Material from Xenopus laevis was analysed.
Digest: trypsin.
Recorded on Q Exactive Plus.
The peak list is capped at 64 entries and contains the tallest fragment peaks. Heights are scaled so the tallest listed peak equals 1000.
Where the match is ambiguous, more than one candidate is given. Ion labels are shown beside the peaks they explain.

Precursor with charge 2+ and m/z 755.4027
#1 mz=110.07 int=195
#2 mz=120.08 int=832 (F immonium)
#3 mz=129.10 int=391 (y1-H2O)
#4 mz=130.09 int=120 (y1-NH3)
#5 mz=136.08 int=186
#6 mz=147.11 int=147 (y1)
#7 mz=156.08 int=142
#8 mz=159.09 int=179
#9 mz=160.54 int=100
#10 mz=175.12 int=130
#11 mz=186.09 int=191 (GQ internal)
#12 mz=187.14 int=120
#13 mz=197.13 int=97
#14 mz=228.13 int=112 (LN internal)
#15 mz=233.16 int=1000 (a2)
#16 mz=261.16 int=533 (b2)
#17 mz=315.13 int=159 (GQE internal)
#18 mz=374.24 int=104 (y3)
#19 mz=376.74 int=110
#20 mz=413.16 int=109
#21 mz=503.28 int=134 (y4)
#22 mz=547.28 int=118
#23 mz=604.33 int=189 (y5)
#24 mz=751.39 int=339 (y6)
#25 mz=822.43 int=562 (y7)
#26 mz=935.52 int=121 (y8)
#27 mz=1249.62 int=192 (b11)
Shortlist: {"LFGQEIAFTELNK": 0.99}
Modified residues: none
Formula: C70H108N16O21
Calculated mass: 1508.7875 Da
Error: +2.2 ppm
Backbone bonds with an ion: 9 of 12
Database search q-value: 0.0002
Observed mass: 1508.791 Da